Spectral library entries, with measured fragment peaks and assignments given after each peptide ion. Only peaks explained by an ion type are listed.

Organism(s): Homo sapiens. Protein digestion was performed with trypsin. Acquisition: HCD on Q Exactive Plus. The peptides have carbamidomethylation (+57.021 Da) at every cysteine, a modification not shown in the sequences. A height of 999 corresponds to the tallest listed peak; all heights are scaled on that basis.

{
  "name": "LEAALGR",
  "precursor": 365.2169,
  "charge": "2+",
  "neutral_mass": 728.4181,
  "m_z": [102.06, 112.09, 158.09, 175.12, 215.14, 243.13, 345.22, 399.23, 416.26, 470.27, 487.30, 598.33, 616.34],
  "intensity": [152, 53, 88, 598, 498, 180, 74, 57, 327, 53, 999, 96, 548],
  "assignment": ["imm(E)", "imm(R-NH3)", "y1-NH3", "y1", "a2", "b2", "y3", "y4-NH3", "y4", "y5-NH3", "y5", "y6-H2O", "y6"]
}
Certainty: 0.95

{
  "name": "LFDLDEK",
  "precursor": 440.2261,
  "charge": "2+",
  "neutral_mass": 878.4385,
  "m_z": [102.06, 120.08, 129.10, 130.09, 147.11, 201.12, 229.12, 233.16, 245.08, 258.14, 261.16, 263.10, 276.15, 344.14, 373.17, 376.19, 391.18, 491.21, 504.27, 619.29, 766.36],
  "intensity": [45, 999, 280, 133, 249, 323, 180, 655, 96, 442, 85, 103, 452, 165, 41, 85, 248, 72, 272, 658, 488],
  "assignment": ["imm(E)", "imm(F)", "y1-H2O", "y1-NH3", "y1", "int. DL-CO", "int. DL", "a2", "int. DE", "y2-H2O", "b2", "int. FD", "y2", "int. DLD", "y3-H2O", "b3", "y3", "int. FDLD", "y4", "y5", "y6"]
}
Certainty: 0.99

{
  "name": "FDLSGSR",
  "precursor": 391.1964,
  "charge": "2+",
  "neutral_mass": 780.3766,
  "m_z": [120.08, 158.09, 173.13, 175.12, 201.12, 235.11, 263.10, 302.15, 319.17, 389.18, 406.20, 501.28, 519.29, 616.30, 634.31],
  "intensity": [999, 67, 40, 203, 45, 185, 165, 43, 113, 58, 381, 34, 507, 46, 316],
  "assignment": ["imm(F)", "y1-NH3", "int. LS-CO", "y1", "int. LS", "a2", "b2", "y3-NH3", "y3", "y4-NH3", "y4", "y5-H2O", "y5", "y6-H2O", "y6"]
}
Certainty: 0.99